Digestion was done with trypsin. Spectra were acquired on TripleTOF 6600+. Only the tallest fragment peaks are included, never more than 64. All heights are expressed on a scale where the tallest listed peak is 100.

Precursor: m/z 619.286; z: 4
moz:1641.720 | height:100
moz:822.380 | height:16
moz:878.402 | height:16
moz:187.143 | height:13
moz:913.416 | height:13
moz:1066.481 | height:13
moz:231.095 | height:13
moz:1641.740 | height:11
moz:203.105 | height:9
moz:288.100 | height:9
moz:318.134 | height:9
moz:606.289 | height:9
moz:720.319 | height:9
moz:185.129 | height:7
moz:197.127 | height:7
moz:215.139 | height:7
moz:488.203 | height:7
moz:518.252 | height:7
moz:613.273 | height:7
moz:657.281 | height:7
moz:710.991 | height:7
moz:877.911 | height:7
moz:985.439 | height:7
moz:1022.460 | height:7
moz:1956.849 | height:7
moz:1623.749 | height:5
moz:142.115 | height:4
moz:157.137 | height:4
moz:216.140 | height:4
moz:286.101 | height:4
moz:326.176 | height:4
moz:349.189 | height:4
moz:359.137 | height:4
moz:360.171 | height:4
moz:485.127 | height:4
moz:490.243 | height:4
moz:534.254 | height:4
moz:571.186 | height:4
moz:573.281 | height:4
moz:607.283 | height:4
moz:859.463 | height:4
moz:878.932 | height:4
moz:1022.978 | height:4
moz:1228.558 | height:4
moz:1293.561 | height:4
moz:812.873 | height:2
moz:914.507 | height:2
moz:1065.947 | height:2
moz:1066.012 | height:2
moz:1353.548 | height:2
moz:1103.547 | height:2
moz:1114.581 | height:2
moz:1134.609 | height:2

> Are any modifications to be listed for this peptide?
No modifications to list.

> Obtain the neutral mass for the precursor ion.
Mass (neutral) 2473.115 Da, computed as (m/z − 1.00728) × 4.

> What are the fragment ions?
1641.720: y15 | 187.143: a2 | 913.416: y17²⁺ | 606.289: y5 | 720.319: b7 | 185.129: internal-AL | 197.127: b2-H2O | 215.139: b2 | 518.252: b5 | 657.281: internal-PSDNDK | 710.991: y20³⁺ | 877.911: y16²⁺ | 985.439: y9 | 1022.460: y19²⁺ | 1956.849: y18 | 326.176: b3-H2O | 349.189: y3 | 1228.558: y11

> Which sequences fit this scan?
{"ITESSMALPSDNDKNAGHQESSR": "99%"}

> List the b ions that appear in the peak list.
b2, b5 and b7.

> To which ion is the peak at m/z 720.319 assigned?
m/z: 720.319 | Ion: b7 | Description: the first 7 residues (ITESSMA), charge 1+

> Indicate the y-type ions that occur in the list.
y3, y5, y9, y11, y15, y16, y17, y18, y19 and y20.

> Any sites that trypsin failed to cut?
The number of missed sites is 1: after K14.